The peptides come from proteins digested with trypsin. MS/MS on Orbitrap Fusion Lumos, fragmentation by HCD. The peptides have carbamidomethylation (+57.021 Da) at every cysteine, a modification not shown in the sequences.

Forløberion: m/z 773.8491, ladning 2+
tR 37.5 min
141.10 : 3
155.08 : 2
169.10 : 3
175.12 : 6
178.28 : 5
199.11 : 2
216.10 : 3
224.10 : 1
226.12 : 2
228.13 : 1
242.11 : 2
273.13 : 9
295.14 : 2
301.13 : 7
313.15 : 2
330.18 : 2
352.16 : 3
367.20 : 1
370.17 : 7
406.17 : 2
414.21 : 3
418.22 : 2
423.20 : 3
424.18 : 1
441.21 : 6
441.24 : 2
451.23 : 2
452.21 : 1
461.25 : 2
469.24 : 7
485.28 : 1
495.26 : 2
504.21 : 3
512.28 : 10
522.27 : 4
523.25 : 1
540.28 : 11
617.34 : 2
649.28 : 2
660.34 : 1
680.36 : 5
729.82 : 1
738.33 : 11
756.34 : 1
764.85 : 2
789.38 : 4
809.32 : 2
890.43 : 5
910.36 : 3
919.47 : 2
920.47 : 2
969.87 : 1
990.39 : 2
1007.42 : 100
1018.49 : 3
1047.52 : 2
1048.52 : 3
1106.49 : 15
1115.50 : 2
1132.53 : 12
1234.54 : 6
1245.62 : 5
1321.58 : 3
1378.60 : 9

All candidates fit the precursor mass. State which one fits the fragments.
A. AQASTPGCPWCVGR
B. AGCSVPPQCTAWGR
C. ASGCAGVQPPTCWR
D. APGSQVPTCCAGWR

It's D: APGSQVPTCCAGWR. Looking at matched b and y ions, we get 2 for A, 3 for B, 4 for C and 17 for D.

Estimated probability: 0.99
Interpreted peaks:
- 175.12: y1
- 418.22: y3
- 649.28: y5
- 809.32: y6
- 910.36: y7
- 1007.42: y8
- 504.21: y8++
- 1106.49: y9
- 1234.54: y10
- 1321.58: y11
- 1378.60: y12
- 738.33: y13++
- 169.10: b2
- 226.12: b3
- 313.15: b4
- 441.21: b5
- 540.28: b6
- 990.39: y8-NH3
- 729.82: y13-NH3++
- 295.14: b4-H2O
- 423.20: b5-H2O
- 424.18: b5-NH3
- 522.27: b6-H2O
- 523.25: b6-NH3
- 141.10: a2
- 512.28: a6
- 155.08: internal PG
- 199.11: internal PT
- 216.10: internal SQ
- 224.10: internal PGS-H2O
- 228.13: internal QV
- 242.11: internal PGS
- 370.17: internal PGSQ
- 469.24: internal PGSQV